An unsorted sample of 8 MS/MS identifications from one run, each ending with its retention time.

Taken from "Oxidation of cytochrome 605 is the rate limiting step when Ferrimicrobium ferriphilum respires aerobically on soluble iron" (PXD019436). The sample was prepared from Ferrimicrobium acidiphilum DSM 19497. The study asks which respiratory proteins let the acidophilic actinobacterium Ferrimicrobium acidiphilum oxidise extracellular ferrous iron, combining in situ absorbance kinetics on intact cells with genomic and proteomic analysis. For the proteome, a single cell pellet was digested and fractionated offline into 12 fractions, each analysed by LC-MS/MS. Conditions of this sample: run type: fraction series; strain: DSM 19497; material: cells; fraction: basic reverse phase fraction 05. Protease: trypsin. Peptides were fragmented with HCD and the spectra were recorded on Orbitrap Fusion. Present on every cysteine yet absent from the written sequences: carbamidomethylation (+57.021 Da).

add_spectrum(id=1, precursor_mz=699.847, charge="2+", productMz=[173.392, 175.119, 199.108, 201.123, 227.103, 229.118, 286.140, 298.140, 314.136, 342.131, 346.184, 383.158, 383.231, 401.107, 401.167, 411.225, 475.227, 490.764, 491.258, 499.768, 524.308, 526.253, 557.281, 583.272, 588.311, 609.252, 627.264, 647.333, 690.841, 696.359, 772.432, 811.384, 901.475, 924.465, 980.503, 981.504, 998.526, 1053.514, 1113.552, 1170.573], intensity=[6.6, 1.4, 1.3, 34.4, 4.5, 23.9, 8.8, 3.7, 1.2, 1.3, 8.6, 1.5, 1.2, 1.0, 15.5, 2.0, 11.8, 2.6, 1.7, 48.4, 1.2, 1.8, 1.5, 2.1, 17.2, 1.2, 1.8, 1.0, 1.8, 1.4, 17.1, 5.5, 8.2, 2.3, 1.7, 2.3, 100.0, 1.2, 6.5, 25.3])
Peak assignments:
y1: 175.119
y3: 346.184
y4: 475.227
y5: 588.311
y7: 772.432
y8: 901.475
y9: 998.526
y9^2: 499.768
y10: 1113.552
y10^2: 557.281
y11: 1170.573
b2: 229.118
b3: 286.140
b4: 401.167
b6: 627.264
b8: 811.384
b9: 924.465
b10: 1053.514
y9-NH3: 981.504
y9-H2O^2: 490.764
y9-NH3^2: 491.258
b4-H2O: 383.158
b6-H2O: 609.252
a2: 201.123
p-H2O^2: 690.841
internal-PE-CO: 199.108
internal-PE: 227.103
internal-PEA: 298.140
internal-DPE: 342.131
internal-PEAL: 411.225
internal-PEALL: 524.308
Sequence: DLGDPEALLEGNR
How sure: secure
RT: 36.5 min

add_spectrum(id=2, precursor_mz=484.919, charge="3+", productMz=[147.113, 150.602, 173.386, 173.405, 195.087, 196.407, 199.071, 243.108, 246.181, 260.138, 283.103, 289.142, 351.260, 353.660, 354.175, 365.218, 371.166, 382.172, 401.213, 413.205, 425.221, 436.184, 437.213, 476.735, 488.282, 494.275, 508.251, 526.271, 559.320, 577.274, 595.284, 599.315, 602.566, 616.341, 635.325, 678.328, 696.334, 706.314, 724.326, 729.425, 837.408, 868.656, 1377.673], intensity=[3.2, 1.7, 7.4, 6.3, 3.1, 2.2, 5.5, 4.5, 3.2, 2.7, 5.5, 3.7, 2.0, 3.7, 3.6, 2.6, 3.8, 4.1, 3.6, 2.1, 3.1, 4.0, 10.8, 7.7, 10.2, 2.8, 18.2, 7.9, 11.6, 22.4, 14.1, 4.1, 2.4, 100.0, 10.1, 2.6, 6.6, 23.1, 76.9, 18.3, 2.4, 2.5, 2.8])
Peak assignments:
y1: 147.113
y2: 246.181
y4: 488.282
y5: 559.320
y6: 616.341
y7: 729.425
y7^2: 365.218
b2: 195.087
b4: 437.213
b5: 508.251
b6: 595.284
b7: 724.326
b8: 837.408
y6-NH3: 599.315
b6-H2O: 577.274
b6-H2O^2: 289.142
b7-H2O: 706.314
b7-H2O^2: 353.660
a7: 696.334
internal-NQ: 243.108
internal-GANQ: 371.166
Sequence: HGLEASEIGANQVK
How sure: secure
RT: 22.6 min

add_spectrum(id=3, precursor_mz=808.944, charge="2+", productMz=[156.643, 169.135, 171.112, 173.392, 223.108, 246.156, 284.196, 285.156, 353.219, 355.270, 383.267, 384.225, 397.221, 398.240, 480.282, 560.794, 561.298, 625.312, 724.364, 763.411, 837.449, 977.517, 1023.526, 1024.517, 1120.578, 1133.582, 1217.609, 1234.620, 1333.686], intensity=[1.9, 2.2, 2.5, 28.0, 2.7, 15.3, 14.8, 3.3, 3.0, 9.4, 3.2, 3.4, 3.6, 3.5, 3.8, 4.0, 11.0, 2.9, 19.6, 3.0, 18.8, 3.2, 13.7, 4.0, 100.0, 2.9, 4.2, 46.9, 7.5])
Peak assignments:
y2: 246.156
y5: 561.298
y6: 724.364
y7: 837.449
y8: 1023.526
y9: 1120.578
y9^2: 560.794
y10: 1234.620
y11: 1333.686
b2: 171.112
b3: 284.196
b4: 383.267
b5-NH3: 480.282
b7-NH3: 763.411
a4: 355.270
internal-GLVN: 384.225
internal-PWL: 397.221
Sequence: LGLVNPWLYSLDAR
How sure: secure
RT: 45.4 min

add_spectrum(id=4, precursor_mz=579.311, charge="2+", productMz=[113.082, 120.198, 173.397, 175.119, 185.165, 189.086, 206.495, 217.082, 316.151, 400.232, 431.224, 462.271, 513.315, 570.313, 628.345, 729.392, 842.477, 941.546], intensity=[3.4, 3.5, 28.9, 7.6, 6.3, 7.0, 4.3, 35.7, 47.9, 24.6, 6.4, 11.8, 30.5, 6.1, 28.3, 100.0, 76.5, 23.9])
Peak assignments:
y1: 175.119
y3: 400.232
y4: 513.315
y5: 628.345
y6: 729.392
y7: 842.477
y8: 941.546
b2: 217.082
b3: 316.151
y8-H2O^2: 462.271
a2: 189.086
p-H2O^2: 570.313
Sequence: TDVLTDLPQR
How sure: secure
RT: 29.2 min

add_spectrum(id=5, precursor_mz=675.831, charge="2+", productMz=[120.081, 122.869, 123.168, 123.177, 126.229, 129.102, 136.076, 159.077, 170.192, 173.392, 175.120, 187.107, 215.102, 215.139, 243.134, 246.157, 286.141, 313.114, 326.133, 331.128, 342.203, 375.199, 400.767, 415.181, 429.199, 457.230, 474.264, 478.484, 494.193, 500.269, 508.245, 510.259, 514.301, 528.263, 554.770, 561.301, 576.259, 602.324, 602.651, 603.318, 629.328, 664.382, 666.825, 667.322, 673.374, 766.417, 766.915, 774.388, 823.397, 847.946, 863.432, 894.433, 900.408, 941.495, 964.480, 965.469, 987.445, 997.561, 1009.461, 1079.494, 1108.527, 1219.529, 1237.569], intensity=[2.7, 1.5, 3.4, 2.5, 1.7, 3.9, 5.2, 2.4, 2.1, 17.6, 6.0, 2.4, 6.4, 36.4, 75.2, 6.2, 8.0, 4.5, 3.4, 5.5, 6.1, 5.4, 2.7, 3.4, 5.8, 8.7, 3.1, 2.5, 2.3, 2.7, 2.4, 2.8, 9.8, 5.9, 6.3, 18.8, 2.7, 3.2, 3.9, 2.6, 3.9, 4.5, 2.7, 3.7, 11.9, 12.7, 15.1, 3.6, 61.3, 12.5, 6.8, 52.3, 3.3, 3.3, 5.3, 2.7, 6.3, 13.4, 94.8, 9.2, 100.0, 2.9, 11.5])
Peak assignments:
y1: 175.120
y2: 246.157
y3: 375.199
y4: 474.264
y5: 561.301
y7: 823.397
y8: 894.433
y9: 1009.461
y10: 1108.527
y10^2: 554.770
y11: 1237.569
b2: 243.134
b3: 342.203
b4: 457.230
b5: 528.263
b5-H2O: 510.259
a2: 215.139
a5: 500.269
p-H2O^2: 666.825
p-NH3^2: 667.322
internal-SV: 187.107
internal-VD: 215.102
internal-VDA: 286.141
internal-EVDA: 415.181
immonium F: 120.081
Sequence: LEVDAFDSVEAR
How sure: secure
RT: 32.7 min

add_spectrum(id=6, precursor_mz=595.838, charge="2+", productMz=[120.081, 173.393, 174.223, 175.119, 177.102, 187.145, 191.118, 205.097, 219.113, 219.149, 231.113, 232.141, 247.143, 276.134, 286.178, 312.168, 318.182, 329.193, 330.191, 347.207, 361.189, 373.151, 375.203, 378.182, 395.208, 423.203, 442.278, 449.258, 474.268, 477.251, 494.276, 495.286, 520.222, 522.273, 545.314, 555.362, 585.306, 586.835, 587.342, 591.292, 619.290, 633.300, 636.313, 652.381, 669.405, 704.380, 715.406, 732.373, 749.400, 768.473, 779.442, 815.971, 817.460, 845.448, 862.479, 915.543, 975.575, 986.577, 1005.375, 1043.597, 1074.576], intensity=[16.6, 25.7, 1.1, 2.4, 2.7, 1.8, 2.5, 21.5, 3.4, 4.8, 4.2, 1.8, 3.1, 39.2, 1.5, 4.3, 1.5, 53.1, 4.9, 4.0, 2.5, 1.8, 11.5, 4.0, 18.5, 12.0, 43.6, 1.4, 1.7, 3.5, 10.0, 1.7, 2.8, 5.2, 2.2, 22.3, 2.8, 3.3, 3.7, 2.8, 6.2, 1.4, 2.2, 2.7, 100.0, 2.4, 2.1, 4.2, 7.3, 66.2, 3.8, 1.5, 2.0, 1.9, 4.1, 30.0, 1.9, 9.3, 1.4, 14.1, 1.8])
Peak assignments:
y1: 175.119
y2: 232.141
y3: 329.193
y4: 442.278
y5: 555.362
y6: 669.405
y7: 768.473
y8: 915.543
y9: 986.577
y10: 1043.597
b2: 205.097
b3: 276.134
b4: 423.203
b5: 522.273
b6: 636.313
b7: 749.400
b8: 862.479
y3-NH3: 312.168
y6-NH3: 652.381
b6-NH3: 619.290
b7-NH3: 732.373
a2: 177.102
a4: 395.208
a5: 494.276
p-H2O^2: 586.835
internal-AF-CO: 191.118
internal-AF: 219.113
internal-FV-CO: 219.149
internal-FV: 247.143
internal-AFV: 318.182
internal-FVN: 361.189
internal-GAFV: 375.203
internal-FVNI: 474.268
immonium F: 120.081
p-H2O^2 iso1: 587.342
Sequence: FGAFVNILPGR
How sure: secure
RT: 39.3 min

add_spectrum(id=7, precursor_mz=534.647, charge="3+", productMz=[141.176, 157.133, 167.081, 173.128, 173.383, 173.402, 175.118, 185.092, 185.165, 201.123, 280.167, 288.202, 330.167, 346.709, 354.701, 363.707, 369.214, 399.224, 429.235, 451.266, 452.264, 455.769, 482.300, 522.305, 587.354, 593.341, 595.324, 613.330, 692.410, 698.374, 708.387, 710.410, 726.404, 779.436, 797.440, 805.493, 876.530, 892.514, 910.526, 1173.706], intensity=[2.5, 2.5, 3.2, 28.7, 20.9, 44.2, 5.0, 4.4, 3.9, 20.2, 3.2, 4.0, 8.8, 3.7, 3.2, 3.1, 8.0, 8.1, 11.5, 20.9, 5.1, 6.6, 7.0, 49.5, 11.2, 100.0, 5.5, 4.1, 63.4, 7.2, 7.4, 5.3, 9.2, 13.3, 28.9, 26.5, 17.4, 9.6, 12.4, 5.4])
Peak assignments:
y1: 175.118
y2: 288.202
y3: 451.266
y4: 522.305
y5: 593.341
y6: 692.410
y6^2: 346.709
y7: 805.493
y8: 876.530
y11: 1173.706
y11^2: 587.354
b2: 201.123
b3: 330.167
b4: 429.235
b7: 726.404
b8: 797.440
b9: 910.526
b7-H2O: 708.387
b8-H2O: 779.436
b9-H2O: 892.514
a2: 173.128
internal-PS-H2O: 167.081
internal-PS: 185.092
internal-PSIA: 369.214
internal-PSIAL: 482.300
Sequence: TVEVPSIALVAAYLR
How sure: secure
RT: 47.7 min

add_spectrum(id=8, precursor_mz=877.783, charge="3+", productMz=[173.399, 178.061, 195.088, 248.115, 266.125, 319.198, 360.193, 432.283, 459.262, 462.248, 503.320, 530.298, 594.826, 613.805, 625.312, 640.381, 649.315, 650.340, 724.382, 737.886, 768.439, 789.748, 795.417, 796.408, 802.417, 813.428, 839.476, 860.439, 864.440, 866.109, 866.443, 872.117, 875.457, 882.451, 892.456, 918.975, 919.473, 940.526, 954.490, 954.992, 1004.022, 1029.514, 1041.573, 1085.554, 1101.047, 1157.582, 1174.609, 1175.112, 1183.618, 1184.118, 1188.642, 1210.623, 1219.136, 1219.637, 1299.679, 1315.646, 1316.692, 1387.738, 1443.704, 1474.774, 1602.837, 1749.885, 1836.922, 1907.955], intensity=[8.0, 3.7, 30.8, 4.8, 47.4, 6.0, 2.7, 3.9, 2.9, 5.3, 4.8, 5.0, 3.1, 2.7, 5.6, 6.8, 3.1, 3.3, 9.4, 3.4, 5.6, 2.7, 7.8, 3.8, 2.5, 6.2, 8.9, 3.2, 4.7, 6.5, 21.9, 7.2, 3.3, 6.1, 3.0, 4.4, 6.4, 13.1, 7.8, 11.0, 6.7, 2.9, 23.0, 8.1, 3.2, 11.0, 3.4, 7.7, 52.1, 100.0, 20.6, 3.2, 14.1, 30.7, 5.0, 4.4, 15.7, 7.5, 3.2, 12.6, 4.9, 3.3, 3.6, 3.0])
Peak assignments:
y3: 319.198
y4: 432.283
y5: 503.320
y6: 640.381
y7: 768.439
y8: 839.476
y9: 940.526
y10: 1041.573
y11: 1188.642
y11^2: 594.826
y12: 1316.692
y13: 1387.738
y14: 1474.774
y14^2: 737.886
y15: 1602.837
y16: 1749.885
y16^2: 875.457
y17: 1836.922
y17^2: 918.975
y18: 1907.955
y18^2: 954.490
y19^2: 1004.022
y20^2: 1085.554
y22^2: 1183.618
y23^2: 1219.136
b2: 195.088
b3: 266.125
b5: 462.248
b6: 625.312
b7: 724.382
b8: 795.417
b9: 882.451
b10: 1029.514
b11: 1157.582
b13: 1315.646
b14: 1443.704
y12-NH3: 1299.679
y12-NH3^2: 650.340
y16-H2O^2: 866.443
y22-H2O^2: 1174.609
y22-NH3^2: 1175.112
y23-NH3^2: 1210.623
b3-H2O: 248.115
b9-H2O: 864.440
b12-H2O^2: 613.805
b13-H2O^2: 649.315
p-NH3^3: 872.117
internal-PVY: 360.193
internal-PVYV: 459.262
internal-PVYVA: 530.298
y17^2 iso1: 919.473
y18^2 iso1: 954.992
y22^2 iso1: 1184.118
y23^2 iso1: 1219.637
Sequence: GHAPVYVASFQSAQFTTAQHALTAK
How sure: secure
RT: 32.6 min